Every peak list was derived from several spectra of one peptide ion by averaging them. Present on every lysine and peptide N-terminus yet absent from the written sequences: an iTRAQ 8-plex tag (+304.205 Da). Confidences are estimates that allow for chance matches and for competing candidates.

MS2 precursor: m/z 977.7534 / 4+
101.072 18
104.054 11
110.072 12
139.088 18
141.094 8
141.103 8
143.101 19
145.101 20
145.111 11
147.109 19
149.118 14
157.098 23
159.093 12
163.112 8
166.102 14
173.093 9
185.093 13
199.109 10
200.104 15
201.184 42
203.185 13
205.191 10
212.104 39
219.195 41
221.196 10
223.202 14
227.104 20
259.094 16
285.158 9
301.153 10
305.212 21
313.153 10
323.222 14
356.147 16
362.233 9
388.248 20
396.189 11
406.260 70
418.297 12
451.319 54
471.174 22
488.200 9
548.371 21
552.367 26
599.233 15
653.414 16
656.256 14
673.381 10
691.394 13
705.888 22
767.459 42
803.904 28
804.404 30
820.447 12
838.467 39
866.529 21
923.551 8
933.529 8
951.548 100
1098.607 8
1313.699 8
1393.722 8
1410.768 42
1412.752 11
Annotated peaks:
451.32,y1 +K
552.37,y2 +T
653.41,y3 +T
767.46,y4 +N
866.53,y5 +V
1098.61,y7 +TM
1313.70,y10 +SGA
1410.77,y11 +P
705.89,y11++
406.26,b1 +T
691.39,b4 +PTS
838.47,b5 +F
951.55,b6 +L
1393.72,y11-NH3
673.38,b4-H2O
820.45,b5-H2O
933.53,b6-H2O
923.55,a6
145.10,internal TA-CO
157.10,internal GV
173.09,internal TA
185.09,internal PS
199.11,internal PT
200.10,internal AQ
227.10,internal PE
259.09,internal EE
285.16,internal QGV
301.15,internal TAQ
313.15,internal PSGA
356.15,internal PEE
471.17,internal PEED
599.23,internal PEEDQ
656.26,internal PEEDQG
101.07,imm Q
104.05,imm M
305.21,cleaved tag
Peptide call: TPTSFLPEEDQGVFMTTAQLPSGATMVNTTK [90%]
Modified residues: only the fixed ones; Formula: C157[13C]14H275N41[15N]2O56S2; Theoretical neutral mass: 3906.9845 Da; Backbone bonds with an ion: 12 of 30; Source protein: Multidrug resistance protein MdtF (mdtF, P37637)

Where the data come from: The sample material stems from Escherichia coli. Which fragmentation method? HCD.